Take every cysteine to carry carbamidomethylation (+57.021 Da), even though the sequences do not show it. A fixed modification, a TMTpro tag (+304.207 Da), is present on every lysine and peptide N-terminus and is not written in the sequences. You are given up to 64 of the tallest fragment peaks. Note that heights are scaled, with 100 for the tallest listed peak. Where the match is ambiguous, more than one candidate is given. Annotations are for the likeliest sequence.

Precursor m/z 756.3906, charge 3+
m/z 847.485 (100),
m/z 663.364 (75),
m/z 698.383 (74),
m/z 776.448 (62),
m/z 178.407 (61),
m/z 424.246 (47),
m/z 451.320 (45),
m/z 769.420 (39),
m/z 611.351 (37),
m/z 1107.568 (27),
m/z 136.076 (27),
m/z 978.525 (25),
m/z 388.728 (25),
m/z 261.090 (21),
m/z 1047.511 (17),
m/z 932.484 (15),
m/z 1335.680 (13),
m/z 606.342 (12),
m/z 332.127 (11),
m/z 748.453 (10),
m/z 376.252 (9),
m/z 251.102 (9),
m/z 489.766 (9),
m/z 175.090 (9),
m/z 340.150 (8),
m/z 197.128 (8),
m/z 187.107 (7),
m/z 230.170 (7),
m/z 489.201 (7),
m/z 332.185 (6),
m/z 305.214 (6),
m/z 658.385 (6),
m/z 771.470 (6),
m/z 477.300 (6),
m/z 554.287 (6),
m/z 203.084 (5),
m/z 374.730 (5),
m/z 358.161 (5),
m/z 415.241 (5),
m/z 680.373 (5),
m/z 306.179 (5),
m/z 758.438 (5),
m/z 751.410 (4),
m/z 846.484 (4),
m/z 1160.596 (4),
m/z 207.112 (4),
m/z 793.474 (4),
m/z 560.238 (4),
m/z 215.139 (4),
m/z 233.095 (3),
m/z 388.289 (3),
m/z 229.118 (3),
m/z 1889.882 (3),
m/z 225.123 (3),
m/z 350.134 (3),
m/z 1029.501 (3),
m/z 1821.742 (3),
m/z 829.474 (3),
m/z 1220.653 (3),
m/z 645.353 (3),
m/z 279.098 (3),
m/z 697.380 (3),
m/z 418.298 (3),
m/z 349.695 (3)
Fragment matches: 136.076 is immonium Y, 175.090 is internal-AM-CO, 203.084 is internal-AM, 229.118 is internal-ID, 233.095 is internal-ME-CO, 251.102 is internal-DY-CO, 261.090 is internal-ME, 279.098 is internal-DY, 305.214 is intact tag, 306.179 is y2++, 332.127 is internal-AME, 340.150 is internal-EID-H2O, 349.695 is y3++, 350.134 is internal-DYA, 358.161 is internal-EID, 376.252 is b1, 451.320 is y1, 477.300 is b2, 489.201 is internal-MEID, 606.342 is b3, 611.351 is y2, 645.353 is b4-H2O, 663.364 is b4, 680.373 is y3-H2O, 698.383 is y3, 748.453 is a5, 751.410 is y4-H2O, 758.438 is b5-H2O, 769.420 is y4, 776.448 is b5, 829.474 is b6-H2O, 847.485 is b6, 932.484 is y5, 978.525 is b7, 1029.501 is y6-H2O, 1047.511 is y6, 1107.568 is b8, 1160.596 is y7, 1220.653 is b9, 1335.680 is b10
Putative peptide: ATEGIAMEIDYASCK, almost certain
Molecular formula: C85[13C]14H161N19[15N]4O32S2
Calculated monoisotopic mass: 2266.1471 Da
Mass error: +1.3 ppm
Share of listed intensity explained: 75%
Bond coverage: 14 of 14
From protein: Paired amphipathic helix protein Sin3a (SIN3A, Q96ST3)
Organism: Homo sapiens
Measured neutral mass: 2266.150 Da
Stretches of unproven order: none

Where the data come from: The analysed material came from Homo sapiens. Proteolysis: trypsin. Instrument = Orbitrap Fusion Lumos; fragmentation = HCD.